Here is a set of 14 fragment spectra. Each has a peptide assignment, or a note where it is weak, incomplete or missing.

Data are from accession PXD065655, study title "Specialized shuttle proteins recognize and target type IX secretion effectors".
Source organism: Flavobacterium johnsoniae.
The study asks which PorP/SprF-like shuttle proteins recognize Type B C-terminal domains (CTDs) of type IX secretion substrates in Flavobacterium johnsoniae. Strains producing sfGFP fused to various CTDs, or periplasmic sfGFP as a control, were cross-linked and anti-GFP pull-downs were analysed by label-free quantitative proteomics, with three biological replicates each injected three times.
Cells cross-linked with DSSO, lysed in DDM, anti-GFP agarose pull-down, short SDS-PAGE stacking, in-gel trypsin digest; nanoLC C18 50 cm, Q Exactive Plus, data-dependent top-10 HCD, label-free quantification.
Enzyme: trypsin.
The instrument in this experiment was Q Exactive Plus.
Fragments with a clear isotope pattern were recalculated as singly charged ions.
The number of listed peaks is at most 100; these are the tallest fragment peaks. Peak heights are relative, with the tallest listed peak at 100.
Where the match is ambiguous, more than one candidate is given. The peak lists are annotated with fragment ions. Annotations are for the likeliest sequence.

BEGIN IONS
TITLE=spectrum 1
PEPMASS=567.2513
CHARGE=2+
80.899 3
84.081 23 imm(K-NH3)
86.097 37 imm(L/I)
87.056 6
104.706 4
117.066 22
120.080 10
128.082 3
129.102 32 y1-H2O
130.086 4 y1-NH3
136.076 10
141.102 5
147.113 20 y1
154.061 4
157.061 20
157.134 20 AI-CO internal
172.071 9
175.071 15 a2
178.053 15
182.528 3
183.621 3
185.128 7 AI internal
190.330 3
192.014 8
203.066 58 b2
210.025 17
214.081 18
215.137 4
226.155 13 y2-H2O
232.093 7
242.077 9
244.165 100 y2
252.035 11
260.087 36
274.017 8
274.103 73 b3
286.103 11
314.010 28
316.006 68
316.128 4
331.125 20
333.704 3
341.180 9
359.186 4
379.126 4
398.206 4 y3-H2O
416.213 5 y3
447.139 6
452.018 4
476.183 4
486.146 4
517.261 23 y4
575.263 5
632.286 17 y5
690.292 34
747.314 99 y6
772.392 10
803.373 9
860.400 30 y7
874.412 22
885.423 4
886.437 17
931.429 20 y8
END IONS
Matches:
* SDAIDDTD(cam)PK (75%)
* none of these (25%)

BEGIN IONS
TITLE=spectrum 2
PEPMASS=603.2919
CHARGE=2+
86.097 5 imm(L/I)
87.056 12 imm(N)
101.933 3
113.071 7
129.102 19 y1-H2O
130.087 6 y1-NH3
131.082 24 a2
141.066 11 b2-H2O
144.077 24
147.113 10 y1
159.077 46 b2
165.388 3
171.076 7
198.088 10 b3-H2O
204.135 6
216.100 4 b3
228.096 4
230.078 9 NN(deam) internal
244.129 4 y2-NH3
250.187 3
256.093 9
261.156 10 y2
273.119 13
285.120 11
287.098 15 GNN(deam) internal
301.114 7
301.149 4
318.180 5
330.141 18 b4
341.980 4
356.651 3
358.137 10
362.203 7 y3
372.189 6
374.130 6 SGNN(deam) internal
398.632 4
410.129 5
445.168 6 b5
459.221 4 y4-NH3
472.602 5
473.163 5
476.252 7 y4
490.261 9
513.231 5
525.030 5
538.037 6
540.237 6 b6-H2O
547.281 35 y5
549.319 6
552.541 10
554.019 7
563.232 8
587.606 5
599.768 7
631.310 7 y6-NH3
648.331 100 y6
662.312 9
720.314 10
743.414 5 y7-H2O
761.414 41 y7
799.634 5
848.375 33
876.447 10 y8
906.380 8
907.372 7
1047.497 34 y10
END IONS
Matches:
* ASGNN(deam)ITANTNK (99%)
Modifications: deamidation on N5 | Formula: C47H80N16O21 | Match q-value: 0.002 | Species: Flavobacterium johnsoniae

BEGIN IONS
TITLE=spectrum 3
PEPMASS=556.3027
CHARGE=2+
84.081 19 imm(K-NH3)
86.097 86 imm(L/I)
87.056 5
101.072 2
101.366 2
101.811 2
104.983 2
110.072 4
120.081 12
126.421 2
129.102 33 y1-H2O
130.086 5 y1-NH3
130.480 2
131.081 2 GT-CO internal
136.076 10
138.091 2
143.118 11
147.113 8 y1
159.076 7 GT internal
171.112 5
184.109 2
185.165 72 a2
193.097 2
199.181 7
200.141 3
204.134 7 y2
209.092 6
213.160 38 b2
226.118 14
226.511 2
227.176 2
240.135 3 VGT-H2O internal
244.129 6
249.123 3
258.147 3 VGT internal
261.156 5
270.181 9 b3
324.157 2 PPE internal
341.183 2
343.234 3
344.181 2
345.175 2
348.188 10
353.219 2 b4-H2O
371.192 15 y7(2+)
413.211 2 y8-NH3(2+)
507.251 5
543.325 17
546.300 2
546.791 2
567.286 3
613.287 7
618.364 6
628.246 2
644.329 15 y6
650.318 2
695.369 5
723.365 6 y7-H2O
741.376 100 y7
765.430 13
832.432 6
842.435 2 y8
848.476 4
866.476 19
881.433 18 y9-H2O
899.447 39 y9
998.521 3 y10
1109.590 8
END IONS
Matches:
* LVGTPPES(fo)VGK (85%)
* none of these (15%)
Modifications: formylation on S8 | Formula: C49H82N12O17 | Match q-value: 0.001

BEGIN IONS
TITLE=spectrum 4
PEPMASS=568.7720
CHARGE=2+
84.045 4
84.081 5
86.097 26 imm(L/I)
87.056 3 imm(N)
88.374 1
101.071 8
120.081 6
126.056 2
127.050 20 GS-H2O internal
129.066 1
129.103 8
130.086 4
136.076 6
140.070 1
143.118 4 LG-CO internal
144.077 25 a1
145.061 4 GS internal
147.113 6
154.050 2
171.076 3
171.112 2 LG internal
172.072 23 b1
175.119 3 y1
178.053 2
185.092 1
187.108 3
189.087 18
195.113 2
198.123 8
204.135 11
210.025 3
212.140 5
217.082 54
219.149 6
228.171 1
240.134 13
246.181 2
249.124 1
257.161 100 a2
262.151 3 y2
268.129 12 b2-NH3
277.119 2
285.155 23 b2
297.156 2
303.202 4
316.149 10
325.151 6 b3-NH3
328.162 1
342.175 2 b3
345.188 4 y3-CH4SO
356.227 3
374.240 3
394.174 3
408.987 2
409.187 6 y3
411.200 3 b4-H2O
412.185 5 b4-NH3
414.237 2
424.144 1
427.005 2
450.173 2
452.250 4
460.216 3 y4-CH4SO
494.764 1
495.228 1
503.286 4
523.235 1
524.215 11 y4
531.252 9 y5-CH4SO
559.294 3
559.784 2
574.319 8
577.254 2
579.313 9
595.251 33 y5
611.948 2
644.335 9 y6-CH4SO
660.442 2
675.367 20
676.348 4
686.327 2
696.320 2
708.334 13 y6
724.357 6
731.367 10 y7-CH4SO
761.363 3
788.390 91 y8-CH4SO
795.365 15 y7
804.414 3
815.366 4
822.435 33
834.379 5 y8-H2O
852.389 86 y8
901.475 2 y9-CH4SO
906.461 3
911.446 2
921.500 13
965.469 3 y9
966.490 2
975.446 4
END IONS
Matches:
* (cam)-NLGSIADM(ox)SR (70%)
* none of these (30%)

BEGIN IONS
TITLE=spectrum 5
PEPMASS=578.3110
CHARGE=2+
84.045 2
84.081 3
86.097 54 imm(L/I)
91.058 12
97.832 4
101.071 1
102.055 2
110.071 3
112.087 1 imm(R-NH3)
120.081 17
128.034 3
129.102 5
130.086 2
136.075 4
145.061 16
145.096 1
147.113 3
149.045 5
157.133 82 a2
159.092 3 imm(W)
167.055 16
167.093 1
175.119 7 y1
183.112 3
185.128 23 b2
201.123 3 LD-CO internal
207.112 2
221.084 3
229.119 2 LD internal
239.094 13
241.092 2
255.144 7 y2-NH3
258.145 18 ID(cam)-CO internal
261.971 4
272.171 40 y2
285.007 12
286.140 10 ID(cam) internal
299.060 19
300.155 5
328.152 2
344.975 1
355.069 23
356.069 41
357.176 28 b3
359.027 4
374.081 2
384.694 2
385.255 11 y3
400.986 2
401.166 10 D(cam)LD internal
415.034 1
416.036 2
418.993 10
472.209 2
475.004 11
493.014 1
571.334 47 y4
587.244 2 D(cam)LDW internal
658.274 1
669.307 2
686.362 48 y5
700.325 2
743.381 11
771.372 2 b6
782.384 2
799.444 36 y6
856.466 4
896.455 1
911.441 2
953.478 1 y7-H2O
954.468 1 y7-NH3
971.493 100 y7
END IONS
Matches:
* AID(cam)LDWIPR (75%)
* none of these (25%)

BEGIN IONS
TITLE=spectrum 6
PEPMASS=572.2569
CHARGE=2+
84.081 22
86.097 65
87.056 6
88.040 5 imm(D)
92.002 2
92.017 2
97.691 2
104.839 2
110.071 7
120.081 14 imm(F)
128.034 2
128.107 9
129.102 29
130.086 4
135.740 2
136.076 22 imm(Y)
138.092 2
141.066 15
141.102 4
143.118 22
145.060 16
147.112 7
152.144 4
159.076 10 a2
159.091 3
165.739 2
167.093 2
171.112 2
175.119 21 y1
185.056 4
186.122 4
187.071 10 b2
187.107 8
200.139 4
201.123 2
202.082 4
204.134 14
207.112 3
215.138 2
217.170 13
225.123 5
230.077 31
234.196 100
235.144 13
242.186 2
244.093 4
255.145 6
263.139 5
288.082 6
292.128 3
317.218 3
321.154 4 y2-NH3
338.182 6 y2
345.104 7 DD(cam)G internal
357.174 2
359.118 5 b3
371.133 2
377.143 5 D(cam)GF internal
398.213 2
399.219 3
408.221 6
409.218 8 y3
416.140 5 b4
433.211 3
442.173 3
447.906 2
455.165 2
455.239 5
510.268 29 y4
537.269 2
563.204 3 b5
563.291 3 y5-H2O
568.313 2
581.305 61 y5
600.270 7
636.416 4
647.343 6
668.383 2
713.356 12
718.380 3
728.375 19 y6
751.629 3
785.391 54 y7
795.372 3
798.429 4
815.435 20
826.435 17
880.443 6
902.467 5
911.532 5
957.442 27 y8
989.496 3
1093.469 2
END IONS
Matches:
* ADD(cam)GFATAYR (75%)
* none of these (25%)

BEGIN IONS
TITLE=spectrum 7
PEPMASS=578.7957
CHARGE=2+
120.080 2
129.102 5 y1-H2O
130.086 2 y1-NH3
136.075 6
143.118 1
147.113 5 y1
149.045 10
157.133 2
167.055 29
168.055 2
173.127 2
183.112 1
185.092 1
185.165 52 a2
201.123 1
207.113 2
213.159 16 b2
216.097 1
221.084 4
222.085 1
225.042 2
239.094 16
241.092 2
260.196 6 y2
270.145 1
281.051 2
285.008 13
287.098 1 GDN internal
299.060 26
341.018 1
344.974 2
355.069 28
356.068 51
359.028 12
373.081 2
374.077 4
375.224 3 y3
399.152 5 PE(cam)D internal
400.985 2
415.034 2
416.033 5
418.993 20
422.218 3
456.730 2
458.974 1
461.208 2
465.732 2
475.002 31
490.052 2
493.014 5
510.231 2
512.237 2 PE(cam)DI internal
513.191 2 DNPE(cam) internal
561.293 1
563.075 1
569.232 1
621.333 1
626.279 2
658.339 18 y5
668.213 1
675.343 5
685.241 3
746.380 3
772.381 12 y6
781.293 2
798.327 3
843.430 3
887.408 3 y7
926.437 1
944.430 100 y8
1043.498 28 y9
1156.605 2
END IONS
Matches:
* IVGDNPE(cam)DIK (70%)
* IVGDNPED(cam)IK (5%)
* none of these (25%)

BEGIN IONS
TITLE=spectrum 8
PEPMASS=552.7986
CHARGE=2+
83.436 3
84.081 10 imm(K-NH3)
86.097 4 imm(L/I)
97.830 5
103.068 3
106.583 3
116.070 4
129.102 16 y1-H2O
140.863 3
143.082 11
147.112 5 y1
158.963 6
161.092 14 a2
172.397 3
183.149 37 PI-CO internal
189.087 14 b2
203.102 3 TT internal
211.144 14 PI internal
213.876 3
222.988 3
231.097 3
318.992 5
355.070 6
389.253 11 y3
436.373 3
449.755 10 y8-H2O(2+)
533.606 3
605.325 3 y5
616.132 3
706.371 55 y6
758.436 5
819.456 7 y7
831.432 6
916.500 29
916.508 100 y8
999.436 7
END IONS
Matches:
* STPITTDGK(cam)K (60%)
* STPITTD(cam)GKK (15%)
* none of these (25%)

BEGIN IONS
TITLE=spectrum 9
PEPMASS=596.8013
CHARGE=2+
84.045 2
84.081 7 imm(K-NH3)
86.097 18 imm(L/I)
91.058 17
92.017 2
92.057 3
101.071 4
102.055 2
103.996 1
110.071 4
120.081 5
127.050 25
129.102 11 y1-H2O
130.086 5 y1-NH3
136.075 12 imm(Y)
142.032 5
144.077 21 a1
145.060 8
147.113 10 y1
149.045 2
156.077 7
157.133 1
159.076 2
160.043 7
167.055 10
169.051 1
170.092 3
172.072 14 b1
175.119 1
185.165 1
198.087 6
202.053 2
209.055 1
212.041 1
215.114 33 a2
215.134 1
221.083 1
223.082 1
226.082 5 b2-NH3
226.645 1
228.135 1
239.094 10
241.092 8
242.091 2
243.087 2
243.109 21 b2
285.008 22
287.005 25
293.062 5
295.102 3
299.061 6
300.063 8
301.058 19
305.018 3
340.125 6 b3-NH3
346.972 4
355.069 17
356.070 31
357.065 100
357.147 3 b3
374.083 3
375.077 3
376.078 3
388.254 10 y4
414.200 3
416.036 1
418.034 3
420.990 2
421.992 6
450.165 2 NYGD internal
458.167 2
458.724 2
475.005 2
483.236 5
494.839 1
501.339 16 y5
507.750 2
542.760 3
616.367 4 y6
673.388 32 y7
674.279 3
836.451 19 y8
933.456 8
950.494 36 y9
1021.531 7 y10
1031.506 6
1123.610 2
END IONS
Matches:
* (cam)-NANYGDLGALK (80%)
* none of these (20%)

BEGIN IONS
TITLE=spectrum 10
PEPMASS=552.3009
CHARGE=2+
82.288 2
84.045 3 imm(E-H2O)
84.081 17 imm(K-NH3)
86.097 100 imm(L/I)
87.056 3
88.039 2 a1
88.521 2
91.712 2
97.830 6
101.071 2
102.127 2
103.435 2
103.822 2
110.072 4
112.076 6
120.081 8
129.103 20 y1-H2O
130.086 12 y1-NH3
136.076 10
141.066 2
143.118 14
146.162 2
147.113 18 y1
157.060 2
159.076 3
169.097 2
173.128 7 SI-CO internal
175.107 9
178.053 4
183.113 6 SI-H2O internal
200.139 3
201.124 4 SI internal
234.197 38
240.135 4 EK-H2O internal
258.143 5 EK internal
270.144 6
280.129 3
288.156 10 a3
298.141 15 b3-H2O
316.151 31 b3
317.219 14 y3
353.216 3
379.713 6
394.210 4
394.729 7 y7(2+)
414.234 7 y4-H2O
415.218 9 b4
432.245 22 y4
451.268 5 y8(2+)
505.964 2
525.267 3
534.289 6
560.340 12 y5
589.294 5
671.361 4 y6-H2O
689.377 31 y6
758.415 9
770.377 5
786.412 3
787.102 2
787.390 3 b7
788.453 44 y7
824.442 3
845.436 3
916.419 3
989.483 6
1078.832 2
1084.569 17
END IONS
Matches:
* (fo)-SSIVEKDGLK (65%)
* SS(fo)IVEKDGLK (15%)
* S(fo)SIVEKDGLK (10%)
Species: Flavobacterium johnsoniae

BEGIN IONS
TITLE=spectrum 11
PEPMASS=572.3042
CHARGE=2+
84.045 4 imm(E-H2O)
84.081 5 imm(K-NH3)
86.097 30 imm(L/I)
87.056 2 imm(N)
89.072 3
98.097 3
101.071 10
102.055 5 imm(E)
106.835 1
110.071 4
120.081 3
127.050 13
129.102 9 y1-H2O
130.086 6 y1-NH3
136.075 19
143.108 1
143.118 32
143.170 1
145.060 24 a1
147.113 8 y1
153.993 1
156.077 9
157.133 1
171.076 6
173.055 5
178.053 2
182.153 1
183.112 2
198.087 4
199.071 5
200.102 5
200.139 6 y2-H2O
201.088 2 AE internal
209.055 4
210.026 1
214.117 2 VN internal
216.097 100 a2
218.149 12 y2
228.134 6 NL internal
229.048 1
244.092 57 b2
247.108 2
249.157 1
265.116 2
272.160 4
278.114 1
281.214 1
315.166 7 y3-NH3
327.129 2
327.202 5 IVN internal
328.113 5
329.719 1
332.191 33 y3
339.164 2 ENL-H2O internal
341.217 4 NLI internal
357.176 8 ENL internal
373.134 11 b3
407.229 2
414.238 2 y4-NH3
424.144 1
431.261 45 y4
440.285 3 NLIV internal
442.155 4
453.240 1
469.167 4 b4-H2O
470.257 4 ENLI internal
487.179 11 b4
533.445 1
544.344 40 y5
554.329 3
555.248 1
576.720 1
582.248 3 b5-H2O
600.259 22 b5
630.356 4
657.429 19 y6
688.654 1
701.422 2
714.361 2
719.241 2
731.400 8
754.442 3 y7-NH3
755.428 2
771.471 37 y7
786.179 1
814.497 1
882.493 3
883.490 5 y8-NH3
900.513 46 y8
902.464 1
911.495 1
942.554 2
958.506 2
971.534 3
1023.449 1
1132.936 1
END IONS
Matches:
* D(cam)AENLIVNAK (45%)
* (cam)-DAENLIVNAK (45%)
Species: Flavobacterium johnsoniae

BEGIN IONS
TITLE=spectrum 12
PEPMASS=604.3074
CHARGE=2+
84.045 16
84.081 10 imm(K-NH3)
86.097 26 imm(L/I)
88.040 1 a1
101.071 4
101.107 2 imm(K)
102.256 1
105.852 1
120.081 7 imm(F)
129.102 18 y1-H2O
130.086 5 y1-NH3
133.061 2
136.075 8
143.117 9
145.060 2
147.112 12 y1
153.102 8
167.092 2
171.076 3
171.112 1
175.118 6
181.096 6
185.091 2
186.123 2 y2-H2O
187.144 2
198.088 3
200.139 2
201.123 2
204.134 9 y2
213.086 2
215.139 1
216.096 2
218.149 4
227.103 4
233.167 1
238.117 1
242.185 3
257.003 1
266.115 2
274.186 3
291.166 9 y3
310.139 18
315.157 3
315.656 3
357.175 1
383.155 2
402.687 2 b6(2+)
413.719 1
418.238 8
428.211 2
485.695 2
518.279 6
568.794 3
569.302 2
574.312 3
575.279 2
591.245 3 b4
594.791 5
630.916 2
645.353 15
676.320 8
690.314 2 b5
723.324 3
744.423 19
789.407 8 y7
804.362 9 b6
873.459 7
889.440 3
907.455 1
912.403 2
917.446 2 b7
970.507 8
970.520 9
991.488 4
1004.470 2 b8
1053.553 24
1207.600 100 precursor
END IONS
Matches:
* DRFD(cam)VNISGK (35%)
* D(cam)RFDVNISGK (35%)
* none of these (30%)

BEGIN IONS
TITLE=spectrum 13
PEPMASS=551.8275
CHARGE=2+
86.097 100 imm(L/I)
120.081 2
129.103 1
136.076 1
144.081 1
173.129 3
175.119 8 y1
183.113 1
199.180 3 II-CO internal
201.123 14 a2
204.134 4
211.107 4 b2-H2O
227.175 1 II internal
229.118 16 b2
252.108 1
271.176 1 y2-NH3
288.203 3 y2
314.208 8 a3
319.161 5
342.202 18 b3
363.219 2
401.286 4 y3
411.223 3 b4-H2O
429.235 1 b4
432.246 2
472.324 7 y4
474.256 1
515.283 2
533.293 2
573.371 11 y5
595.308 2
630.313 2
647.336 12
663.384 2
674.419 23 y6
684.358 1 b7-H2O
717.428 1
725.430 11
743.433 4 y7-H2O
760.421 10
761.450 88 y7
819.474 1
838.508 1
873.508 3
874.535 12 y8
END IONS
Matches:
* (fo)-SIISTTALIR (75%)
* S(fo)IISTTALIR (15%)

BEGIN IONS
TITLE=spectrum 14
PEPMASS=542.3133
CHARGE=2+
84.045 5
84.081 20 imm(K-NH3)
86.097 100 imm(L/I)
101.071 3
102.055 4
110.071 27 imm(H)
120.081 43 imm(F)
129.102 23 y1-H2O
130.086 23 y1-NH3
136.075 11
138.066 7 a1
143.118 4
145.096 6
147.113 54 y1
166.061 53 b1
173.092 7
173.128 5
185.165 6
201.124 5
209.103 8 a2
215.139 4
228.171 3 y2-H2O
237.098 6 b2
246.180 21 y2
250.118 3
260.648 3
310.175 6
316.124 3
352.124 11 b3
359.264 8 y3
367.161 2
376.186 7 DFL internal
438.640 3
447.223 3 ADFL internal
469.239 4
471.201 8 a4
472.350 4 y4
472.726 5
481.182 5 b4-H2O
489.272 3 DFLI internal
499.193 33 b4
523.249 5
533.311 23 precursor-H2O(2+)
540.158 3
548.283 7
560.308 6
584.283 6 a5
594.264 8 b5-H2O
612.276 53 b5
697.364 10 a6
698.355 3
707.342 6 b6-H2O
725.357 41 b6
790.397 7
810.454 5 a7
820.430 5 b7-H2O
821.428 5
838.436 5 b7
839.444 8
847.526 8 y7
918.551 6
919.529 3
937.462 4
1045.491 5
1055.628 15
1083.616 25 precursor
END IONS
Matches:
* (fo)-HADFLILVK (90%)
Modifications: formylation on the N-terminus | Formula: C52H82N12O13 | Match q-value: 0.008